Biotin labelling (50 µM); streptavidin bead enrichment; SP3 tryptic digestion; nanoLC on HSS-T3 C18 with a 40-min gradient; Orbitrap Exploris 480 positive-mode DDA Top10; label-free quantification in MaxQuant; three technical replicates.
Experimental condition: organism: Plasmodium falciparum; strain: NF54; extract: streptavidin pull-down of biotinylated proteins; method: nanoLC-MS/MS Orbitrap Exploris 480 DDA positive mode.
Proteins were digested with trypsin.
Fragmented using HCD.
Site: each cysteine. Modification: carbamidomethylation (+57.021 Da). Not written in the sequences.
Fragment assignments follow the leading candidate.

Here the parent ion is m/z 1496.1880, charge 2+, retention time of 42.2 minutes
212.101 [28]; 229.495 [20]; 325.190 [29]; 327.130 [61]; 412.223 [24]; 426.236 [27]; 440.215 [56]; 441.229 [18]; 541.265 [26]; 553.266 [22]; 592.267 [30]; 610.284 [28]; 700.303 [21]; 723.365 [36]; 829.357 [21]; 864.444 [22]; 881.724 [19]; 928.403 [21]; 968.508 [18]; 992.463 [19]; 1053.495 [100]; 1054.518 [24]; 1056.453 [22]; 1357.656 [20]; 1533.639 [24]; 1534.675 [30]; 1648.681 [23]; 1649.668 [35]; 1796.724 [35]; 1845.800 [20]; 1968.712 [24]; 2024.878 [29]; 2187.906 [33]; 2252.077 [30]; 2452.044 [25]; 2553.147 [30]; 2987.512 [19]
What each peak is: 325.190 -> int. PNI, 327.130 -> b3, 412.223 -> a4, 426.236 -> int. PNIT, 440.215 -> b4, 541.265 -> b5, 553.266 -> y4, 610.284 -> b6-H2O, 700.303 -> y5, 723.365 -> b7-H2O, 928.403 -> y7, 968.508 -> b9, 1056.453 -> y8, 1533.639 -> y12, 1648.681 -> y13
Top candidate: DPNITSINLDLFDANYEQDLM(+15.99)DYQK 0.90
PTMs: oxidation on M21
Chemical formula: C130H195N31O48S
Precursor neutral mass: 2990.361 Da